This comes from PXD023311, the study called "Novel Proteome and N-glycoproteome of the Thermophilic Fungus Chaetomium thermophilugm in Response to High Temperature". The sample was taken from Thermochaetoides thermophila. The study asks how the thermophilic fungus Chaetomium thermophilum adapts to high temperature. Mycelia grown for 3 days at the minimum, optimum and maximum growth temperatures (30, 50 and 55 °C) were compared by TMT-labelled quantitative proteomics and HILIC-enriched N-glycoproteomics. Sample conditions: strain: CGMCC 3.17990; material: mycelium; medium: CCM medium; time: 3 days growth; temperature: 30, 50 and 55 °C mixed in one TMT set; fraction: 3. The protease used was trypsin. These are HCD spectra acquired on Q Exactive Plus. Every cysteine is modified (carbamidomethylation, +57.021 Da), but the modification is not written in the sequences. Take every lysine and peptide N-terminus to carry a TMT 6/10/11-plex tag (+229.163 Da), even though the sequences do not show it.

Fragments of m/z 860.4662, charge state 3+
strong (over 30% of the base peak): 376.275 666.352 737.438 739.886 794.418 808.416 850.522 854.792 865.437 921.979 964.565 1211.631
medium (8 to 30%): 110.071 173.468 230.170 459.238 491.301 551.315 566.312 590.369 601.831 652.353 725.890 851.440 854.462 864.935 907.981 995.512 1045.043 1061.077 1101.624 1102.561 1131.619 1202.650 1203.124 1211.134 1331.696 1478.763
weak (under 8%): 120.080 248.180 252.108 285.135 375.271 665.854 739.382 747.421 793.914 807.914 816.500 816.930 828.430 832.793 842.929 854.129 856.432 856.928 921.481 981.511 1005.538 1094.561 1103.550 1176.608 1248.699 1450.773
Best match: NDKWEAEFHNIFVDK - 0.99
PTMs: only the fixed ones | Chemical formula: C111[13C]12H182N25[15N]3O32 | Intensity explained: 78% | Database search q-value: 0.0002 | Source protein: Protein kinase C-like (CTHT_0037100, G0S7P8) | Protein positions: 276-290 | Taxon: Chaetomium thermophilum | Measured neutral mass: 2578.377 Da | Order taken from the database: N1-D2, W4-E5
Fragment assignments: {"b10^2": 865.44, "y4": 737.44, "b7^2": 666.35, "b9^2": 808.42, "y1": 376.28, "b8^2": 739.89, "y6": 964.57, "precursor-NH3^3": 854.79, "y5": 850.52, "b11^2": 921.98, "tag ion": 230.17, "y2": 491.30, "y3": 590.37, "b7": 1331.70, "imm H": 110.07, "b2": 459.24, "b5^2": 566.31, "precursor-H2O^3": 854.46, "b12^2": 995.51, "b6^2": 601.83, "y7": 1101.62, "b8": 1478.76, "b14^2": 1102.56, "b5": 1131.62, "y7^2": 551.32, "y13^2": 1061.08, "b6": 1202.65, "b13^2": 1045.04, "b10-NH3^2": 856.93, "a8": 1450.77, "internal-HN": 252.11, "b10-H2O^2": 856.43, "y8": 1248.70, "internal-FH": 285.14, "imm F": 120.08, "b3": 816.50}